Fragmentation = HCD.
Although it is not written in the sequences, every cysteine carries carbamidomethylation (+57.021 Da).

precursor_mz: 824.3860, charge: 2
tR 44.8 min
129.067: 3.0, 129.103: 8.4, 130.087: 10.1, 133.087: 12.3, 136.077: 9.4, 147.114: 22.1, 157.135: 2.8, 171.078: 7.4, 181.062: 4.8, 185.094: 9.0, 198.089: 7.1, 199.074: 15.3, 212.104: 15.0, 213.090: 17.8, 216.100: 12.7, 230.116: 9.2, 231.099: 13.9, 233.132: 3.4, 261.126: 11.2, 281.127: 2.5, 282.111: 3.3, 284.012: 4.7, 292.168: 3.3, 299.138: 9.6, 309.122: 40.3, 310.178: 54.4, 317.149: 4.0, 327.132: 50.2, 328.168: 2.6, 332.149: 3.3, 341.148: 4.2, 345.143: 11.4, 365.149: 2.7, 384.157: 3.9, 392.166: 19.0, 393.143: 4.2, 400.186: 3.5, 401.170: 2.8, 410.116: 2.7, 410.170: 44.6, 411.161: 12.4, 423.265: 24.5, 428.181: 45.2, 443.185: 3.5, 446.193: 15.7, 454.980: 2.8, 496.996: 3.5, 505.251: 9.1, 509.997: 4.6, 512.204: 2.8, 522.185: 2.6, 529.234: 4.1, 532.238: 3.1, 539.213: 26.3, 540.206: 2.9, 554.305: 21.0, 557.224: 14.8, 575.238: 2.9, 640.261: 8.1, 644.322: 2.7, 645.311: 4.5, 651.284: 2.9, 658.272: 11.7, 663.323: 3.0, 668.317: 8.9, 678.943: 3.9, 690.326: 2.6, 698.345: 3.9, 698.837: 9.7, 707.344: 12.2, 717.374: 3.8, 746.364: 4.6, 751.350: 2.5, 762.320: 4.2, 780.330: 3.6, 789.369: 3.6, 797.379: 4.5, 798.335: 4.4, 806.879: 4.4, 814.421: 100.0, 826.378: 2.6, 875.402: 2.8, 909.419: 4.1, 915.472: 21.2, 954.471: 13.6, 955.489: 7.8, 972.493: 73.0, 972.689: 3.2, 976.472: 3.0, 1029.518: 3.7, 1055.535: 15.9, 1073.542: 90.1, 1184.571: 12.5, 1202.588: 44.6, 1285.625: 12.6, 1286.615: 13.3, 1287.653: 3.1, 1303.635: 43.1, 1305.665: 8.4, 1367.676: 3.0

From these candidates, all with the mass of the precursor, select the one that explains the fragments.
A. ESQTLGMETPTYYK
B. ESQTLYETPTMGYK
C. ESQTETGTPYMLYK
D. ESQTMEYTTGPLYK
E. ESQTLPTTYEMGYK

Option C: ESQTETGTPYMLYK. Matched b and y fragment ions: 6 for A, 7 for B, 14 for C, 7 for D and 6 for E.

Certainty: 99%
Peaks accounted for: y6 814.421 | y9 1073.542 | y8 972.493 | y2 310.178 | b3-H2O 327.132 | b4-H2O 428.181 | y10 1202.588 | y11 1303.635 | y3 423.265 | y1 147.114 | y7 915.472 | y4 554.305 | int PYM 392.166 | int TE-H2O 213.090 | y9-H2O 1055.535 | b4 446.193 | b2-H2O 199.074 | int QT-H2O 212.104 | b5-H2O 557.224 | int TE 231.099 | y11-NH3 1286.615 | int SQ 216.100 | y11-H2O 1285.625 | y10-H2O 1184.571 | y12-H2O++ 707.344 | b6-H2O 658.272 | b3 345.143 | int PY 261.126 | y1-NH3 130.087 | immonium Y 136.077 | int QT 230.116 | int PYML 505.251 | int PYMLY 668.317 | y1-H2O 129.103 | int SQ-H2O 198.089 | a3 317.149 | y5 717.374 | int PY-CO 233.132 | int TET 332.149 | y2-H2O 292.168 | b5 575.238 | y13-NH3++ 751.350